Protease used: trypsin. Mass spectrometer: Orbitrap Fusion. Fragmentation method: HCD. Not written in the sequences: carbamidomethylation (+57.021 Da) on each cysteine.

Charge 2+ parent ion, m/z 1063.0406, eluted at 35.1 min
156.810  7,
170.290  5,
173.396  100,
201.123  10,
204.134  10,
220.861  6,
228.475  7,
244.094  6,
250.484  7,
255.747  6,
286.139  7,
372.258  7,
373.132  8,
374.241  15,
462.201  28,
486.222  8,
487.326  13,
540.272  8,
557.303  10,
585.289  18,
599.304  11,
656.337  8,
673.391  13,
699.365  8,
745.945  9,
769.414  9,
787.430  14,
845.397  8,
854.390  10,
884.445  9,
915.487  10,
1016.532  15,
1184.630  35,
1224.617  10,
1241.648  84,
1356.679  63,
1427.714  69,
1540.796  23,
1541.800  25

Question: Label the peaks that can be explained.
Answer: a2 (201.123); y2 (204.134); internal AGD (244.094); internal GDL (286.139); y4 (374.241); y5 (487.326); b6 (585.289); y7 (673.391); b8 (769.414); y8 (787.430); b9 (884.445); y9 (915.487); y10 (1016.532); y12 (1184.630); y13-NH3 (1224.617); y13 (1241.648); y14 (1356.679); y15 (1427.714); y16 (1540.796); y16 isotope (1541.800)

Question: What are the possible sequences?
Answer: VEAGDLLADGPATQNGELGLGK (prob. 0.99)

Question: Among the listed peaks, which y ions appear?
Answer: y2, y4, y5, y7, y8, y9, y10, y12, y13, y14, y15 and y16.

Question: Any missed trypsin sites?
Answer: Count: 0.

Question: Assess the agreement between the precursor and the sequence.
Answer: Expected m/z 1063.0422; deviation -1.5 ppm.

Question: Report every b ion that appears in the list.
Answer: b6, b8 and b9.